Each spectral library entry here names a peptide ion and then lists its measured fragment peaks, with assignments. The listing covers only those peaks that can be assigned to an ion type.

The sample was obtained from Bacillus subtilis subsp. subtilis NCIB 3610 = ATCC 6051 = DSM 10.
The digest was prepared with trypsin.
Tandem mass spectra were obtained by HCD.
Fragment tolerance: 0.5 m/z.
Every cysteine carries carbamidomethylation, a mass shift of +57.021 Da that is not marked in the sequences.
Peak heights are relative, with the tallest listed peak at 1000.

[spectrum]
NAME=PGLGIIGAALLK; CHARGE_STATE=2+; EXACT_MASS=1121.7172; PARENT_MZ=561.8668
m/z | rel. int. | assignment
240.1 | 206 | a3
260.2 | 302 | y2
268.2 | 552 | b3
325.2 | 714 | b4
355.2 | 288 | y3-H2O
373.2 | 229 | y3
410.3 | 588 | a5
426.2 | 332 | y4-H2O
438.2 | 609 | b5
444.2 | 265 | y4
551.3 | 255 | b6
552.9 | 377 | precursor-H2O++
572.3 | 930 | y6
573.3 | 462 | y6 isotope
685.3 | 1000 | y7
750.4 | 197 | b9
798.4 | 254 | y8
855.5 | 958 | y9
856.6 | 309 | y9 isotope
863.4 | 183 | b10
968.6 | 386 | y10
1025.6 | 545 | y11
1026.7 | 284 | y11 isotope
Posterior probability: 99%

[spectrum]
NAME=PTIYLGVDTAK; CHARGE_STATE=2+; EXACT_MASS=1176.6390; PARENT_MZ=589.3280
m/z | rel. int. | assignment
218.2 | 480 | y2
284.2 | 102 | a3
294.2 | 1000 | b3-H2O
312.2 | 670 | b3
319.2 | 930 | y3
416.2 | 270 | y4-H2O
434.2 | 797 | y4
447.2 | 329 | a4
457.2 | 118 | b4-H2O
475.2 | 326 | b4
533.2 | 196 | y5
572.2 | 244 | y6-H2O
703.3 | 880 | y7
849.4 | 99 | y8-NH3
866.4 | 801 | y8
979.4 | 322 | y9
1063.5 | 109 | y10-NH3
1080.5 | 134 | y10
Posterior probability: 99%

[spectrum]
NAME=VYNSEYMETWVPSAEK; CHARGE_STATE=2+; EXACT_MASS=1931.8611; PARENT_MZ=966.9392
m/z | rel. int. | assignment
235.1 | 249 | a2
258.1 | 55 | y2-H2O
263.1 | 152 | b2
276.1 | 50 | y2
330.1 | 48 | y3-NH3
347.1 | 99 | y3
377.1 | 65 | b3
434.2 | 52 | y4
531.2 | 1000 | y5
532.2 | 448 | y5 isotope
593.1 | 40 | b5
630.3 | 210 | y6
631.3 | 75 | y6 isotope
816.3 | 70 | y7
817.3 | 39 | y7 isotope
917.4 | 84 | y8
918.4 | 49 | y8 isotope
1046.5 | 56 | y9
1177.5 | 64 | y10
Posterior probability: 99%